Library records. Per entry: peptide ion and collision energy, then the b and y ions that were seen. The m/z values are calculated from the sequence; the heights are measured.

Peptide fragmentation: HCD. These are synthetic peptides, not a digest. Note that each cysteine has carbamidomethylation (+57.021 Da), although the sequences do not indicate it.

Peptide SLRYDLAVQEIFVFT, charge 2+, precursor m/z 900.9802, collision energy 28
120.066 <80> (y1)
201.123 <20> (b2)
267.134 <310> (y2)
357.224 <40> (b3)
366.202 <20> (y3)
410.222 <20> (b7 2+)
459.756 <90> (b8 2+)
513.271 <30> (y4)
523.785 <210> (b9 2+)
588.306 <1000> (b10 2+)
626.355 <30> (y5)
635.315 <60> (b5)
644.848 <350> (b11 2+)
718.383 <190> (b12 2+)
748.399 <80> (b6)
755.397 <30> (y6)
767.917 <50> (b13 2+)
819.436 <160> (b7)
841.451 <50> (b14 2+)
918.504 <280> (b8)
1046.563 <130> (b9)
1175.605 <630> (b10)
1288.690 <450> (b11)
1435.758 <260> (b12)
1534.826 <230> (b13)

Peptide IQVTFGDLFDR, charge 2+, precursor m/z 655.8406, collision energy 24
175.119 <40> (y1)
242.150 <1000> (b2)
290.146 <20> (y2)
341.218 <260> (b3)
435.211 <10> (y7 2+)
437.214 <40> (y3)
442.266 <70> (b4)
485.735 <20> (y8 2+)
535.269 <30> (y9 2+)
550.298 <60> (y4)
589.334 <30> (b5)
599.299 <90> (y10 2+)
665.325 <40> (y5)
722.347 <290> (y6)
869.415 <260> (y7)
970.463 <660> (y8)
1069.531 <960> (y9)
1197.590 <20> (y10)

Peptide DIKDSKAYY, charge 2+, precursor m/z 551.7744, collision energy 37
182.081 <1000> (y1)
229.118 <110> (b2)
345.145 <370> (y2)
357.213 <80> (b3)
379.706 <80> (b7 2+)
437.719 <290> (y7 2+)
461.237 <50> (b8 2+)
472.240 <230> (b4)
494.261 <150> (y8 2+)
544.277 <140> (y4)
559.272 <120> (b5)
631.309 <200> (y5)
687.367 <90> (b6)
746.336 <480> (y6)
758.404 <230> (b7)
874.430 <550> (y7)

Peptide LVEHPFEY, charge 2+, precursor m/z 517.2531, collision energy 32
182.081 <1000> (y1)
213.160 <260> (b2)
311.124 <80> (y2)
342.202 <20> (b3)
426.716 <30> (b7 2+)
458.192 <60> (y3)
479.261 <490> (b4)
555.245 <820> (y4)
576.314 <90> (b5)
692.304 <60> (y5)
723.382 <250> (b6)
821.346 <220> (y6)
852.425 <400> (b7)
920.415 <260> (y7)

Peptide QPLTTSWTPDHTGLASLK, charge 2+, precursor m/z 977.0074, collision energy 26
339.203 <125> (b3)
826.478 <250> (y8)
864.452 <125> (y16 2+)
912.978 <250> (y17 2+)
1038.558 <1000> (y10)
1139.605 <625> (y11)
1325.685 <250> (y12)
1412.717 <250> (y13)

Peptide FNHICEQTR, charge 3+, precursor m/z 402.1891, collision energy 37
175.119 <840> (y1)
200.092 <20> (b3 2+)
256.634 <20> (b4 2+)
262.119 <30> (b2)
276.167 <690> (y2)
399.178 <960> (b3)
404.225 <670> (y3)
472.224 <110> (y7 2+)
512.262 <70> (b4)
533.268 <500> (y4)
672.292 <40> (b5)
693.298 <1000> (y5)
806.383 <780> (y6)

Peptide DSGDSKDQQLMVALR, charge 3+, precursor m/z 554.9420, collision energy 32
175.119 <300> (y1)
203.066 <260> (b2)
288.203 <90> (y2)
295.178 <50> (y5 2+)
359.240 <330> (y3)
375.115 <60> (b4)
417.167 <40> (b8 2+)
458.309 <640> (y4)
481.197 <50> (b9 2+)
537.739 <30> (b10 2+)
589.349 <1000> (y5)
601.340 <60> (y10 2+)
644.856 <250> (y11 2+)
702.433 <380> (y6)
705.269 <40> (b7)
730.880 <270> (y13 2+)
774.396 <50> (y14 2+)
830.492 <90> (y7)
833.327 <100> (b8)
958.550 <70> (y8)
961.386 <180> (b9)
1073.577 <160> (y9)

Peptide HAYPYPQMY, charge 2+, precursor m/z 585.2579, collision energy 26
182.081 <230> (y1)
209.103 <90> (b2)
313.122 <340> (y2)
316.645 <30> (b5 2+)
365.171 <130> (b6 2+)
372.167 <230> (b3)
429.201 <150> (b7 2+)
469.219 <60> (b4)
494.721 <60> (b8 2+)
538.233 <230> (y4)
632.283 <1000> (b5)
729.336 <40> (b6)
798.349 <20> (y6)
857.394 <940> (b7)
961.412 <10> (y7)
988.435 <170> (b8)

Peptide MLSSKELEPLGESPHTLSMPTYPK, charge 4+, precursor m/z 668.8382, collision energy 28
147.113 <90> (y1)
244.166 <520> (y2)
245.132 <280> (b2)
303.168 <60> (y5 2+)
407.229 <50> (y3)
459.734 <40> (b8 2+)
508.260 <50> (b9 2+)
579.622 <180> (b16 3+)
585.631 <530> (y16 3+)
587.800 <80> (y10 2+)
593.313 <40> (b11 2+)
605.329 <150> (y5)
617.317 <40> (b17 3+)
636.326 <160> (y11 2+)
646.328 <90> (b18 3+)
666.340 <40> (y18 3+)
676.333 <170> (b6)
679.842 <80> (y12 2+)
722.359 <80> (b20 3+)
736.370 <90> (y6)
752.052 <60> (y20 3+)
772.874 <680> (y14 2+)
781.063 <70> (y21 3+)
789.417 <150> (b7)
810.074 <590> (y22 3+)
810.396 <970> (b22 3+)
823.402 <190> (y7)
829.416 <260> (y15 2+)
847.768 <270> (y23 3+)
868.930 <110> (b16 2+)
877.943 <1000> (y16 2+)
918.460 <370> (b8)
925.472 <50> (b17 2+)
936.486 <80> (y8)
942.464 <110> (y17 2+)
999.006 <90> (y18 2+)
1037.534 <150> (y9)
1063.527 <70> (y19 2+)

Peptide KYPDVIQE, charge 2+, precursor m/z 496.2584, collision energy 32
148.060 <540> (y1)
276.119 <290> (y2)
292.166 <100> (b2)
358.703 <20> (b6 2+)
389.203 <50> (y3)
422.732 <50> (b7 2+)
504.245 <200> (b4)
603.314 <1000> (b5)
700.351 <70> (y6)
716.398 <410> (b6)
844.456 <170> (b7)

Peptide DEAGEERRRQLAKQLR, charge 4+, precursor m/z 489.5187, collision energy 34
175.119 <140> (y1)
245.077 <310> (b2)
288.203 <30> (y2)
316.114 <30> (b3)
390.251 <10> (y9 3+)
409.866 <20> (b10 3+)
416.262 <40> (y3)
442.285 <320> (y10 3+)
471.239 <10> (b12 3+)
506.822 <20> (y8 2+)
513.938 <30> (b13 3+)
528.313 <20> (y12 3+)
544.357 <20> (y4)
547.320 <290> (y13 3+)
556.624 <10> (b14 3+)
570.999 <1000> (y14 3+)
594.319 <30> (b15 3+)
614.013 <90> (y15 3+)

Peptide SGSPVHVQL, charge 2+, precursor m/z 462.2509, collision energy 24
132.102 <220> (y1)
145.061 <310> (b2)
232.093 <450> (b3)
260.160 <80> (y2)
346.708 <520> (y6 2+)
359.229 <30> (y3)
390.224 <320> (y7 2+)
396.704 <130> (b8 2+)
418.735 <20> (y8 2+)
428.214 <20> (b5)
496.288 <110> (y4)
565.273 <40> (b6)
595.356 <80> (y5)
664.341 <90> (b7)
692.409 <1000> (y6)
779.441 <250> (y7)
792.400 <230> (b8)
836.462 <100> (y8)

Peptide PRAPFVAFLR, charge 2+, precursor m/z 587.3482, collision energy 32
175.119 <1000> (y1)
254.161 <690> (b2)
288.203 <60> (y2)
325.198 <150> (b3)
334.698 <50> (b6 2+)
370.216 <120> (b7 2+)
425.253 <60> (y7 2+)
435.271 <40> (y3)
443.750 <60> (b8 2+)
460.771 <20> (y8 2+)
500.292 <10> (b9 2+)
506.309 <80> (y4)
538.822 <180> (y9 2+)
569.319 <130> (b5)
605.377 <70> (y5)
668.388 <150> (b6)
739.425 <380> (b7)
752.445 <60> (y6)
849.498 <640> (y7)
886.493 <310> (b8)
920.535 <820> (y8)
999.577 <240> (b9)

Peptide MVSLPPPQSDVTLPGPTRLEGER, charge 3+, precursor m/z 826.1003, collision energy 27
175.119 <10> (y1)
231.116 <120> (b2)
318.148 <140> (b3)
361.183 <10> (y3)
431.232 <30> (b4)
712.896 <20> (y13 2+)
926.482 <60> (y17 2+)
975.008 <150> (y18 2+)
1014.533 <20> (y9)
1023.534 <1000> (y19 2+)
1080.076 <20> (y20 2+)
1123.592 <150> (y21 2+)